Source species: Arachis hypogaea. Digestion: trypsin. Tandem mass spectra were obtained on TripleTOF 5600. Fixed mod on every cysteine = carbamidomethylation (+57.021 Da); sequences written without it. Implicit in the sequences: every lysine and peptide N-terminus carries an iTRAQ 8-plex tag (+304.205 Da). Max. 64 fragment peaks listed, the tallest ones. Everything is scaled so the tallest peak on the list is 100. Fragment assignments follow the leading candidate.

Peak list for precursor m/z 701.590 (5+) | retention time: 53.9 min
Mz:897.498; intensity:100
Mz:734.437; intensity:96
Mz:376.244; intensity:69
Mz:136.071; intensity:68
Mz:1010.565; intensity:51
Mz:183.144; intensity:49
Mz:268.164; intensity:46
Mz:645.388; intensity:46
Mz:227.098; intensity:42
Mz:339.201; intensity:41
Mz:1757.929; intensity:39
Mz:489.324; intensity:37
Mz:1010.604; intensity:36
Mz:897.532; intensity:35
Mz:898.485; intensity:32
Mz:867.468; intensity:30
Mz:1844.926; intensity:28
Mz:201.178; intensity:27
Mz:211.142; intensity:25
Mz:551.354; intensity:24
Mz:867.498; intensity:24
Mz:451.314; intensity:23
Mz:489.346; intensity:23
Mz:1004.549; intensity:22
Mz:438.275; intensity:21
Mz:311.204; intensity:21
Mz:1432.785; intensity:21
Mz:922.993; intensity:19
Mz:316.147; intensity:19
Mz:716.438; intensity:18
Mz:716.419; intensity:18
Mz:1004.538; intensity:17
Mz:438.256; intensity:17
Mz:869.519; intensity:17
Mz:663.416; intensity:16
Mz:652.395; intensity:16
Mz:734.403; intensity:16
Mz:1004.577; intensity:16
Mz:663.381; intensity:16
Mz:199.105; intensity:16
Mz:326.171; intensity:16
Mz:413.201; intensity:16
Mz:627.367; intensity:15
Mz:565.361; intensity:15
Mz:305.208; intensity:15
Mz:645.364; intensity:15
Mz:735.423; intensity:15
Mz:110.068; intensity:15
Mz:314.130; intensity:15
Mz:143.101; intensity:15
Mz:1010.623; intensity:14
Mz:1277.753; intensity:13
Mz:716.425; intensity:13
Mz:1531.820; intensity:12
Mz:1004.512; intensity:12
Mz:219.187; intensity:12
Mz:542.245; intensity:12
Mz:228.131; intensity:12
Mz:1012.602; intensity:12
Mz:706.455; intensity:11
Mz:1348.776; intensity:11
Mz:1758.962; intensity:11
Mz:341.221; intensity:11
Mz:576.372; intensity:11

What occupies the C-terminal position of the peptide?
Lysine, K.

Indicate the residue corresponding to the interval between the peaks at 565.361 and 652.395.
The gap amounts to 87.034; the matching residue is serine (S) at residue mass 87.032.

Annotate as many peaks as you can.
y1: 451.314
y2: 565.361
y3: 652.395
y5: 867.498
y6: 1004.538
y10: 1432.785
y11: 1531.820
y13: 1757.929
y14^2: 922.993
b1: 376.244
b3: 576.372
b5: 734.437
b6: 897.498
b7: 1010.565
b10: 1277.753
b11: 1348.776
b4-H2O: 645.388
b5-H2O: 716.425
int. PIG: 268.164
int. PEV: 326.171
int. PIGA: 339.201
int. IGAV: 341.221
int. VSPE: 413.201
int. PEVSE: 542.245
int. PIGAVL: 551.354

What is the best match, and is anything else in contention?
1. ALSSAYLPIGAVLVSPEVSEVIHSQSNK (confidence 99%)

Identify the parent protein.
Uncharacterized protein (Ahy_B03g067675, A0A445A7Q0), residues 411 to 438; number of other genes with the same peptide: 1.

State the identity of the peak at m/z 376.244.
That's b1 at m/z 376.244, in other words the first residue (A), charge 1+.

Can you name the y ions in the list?
y1, y2, y3, y5, y6, y10, y11, y13 and y14.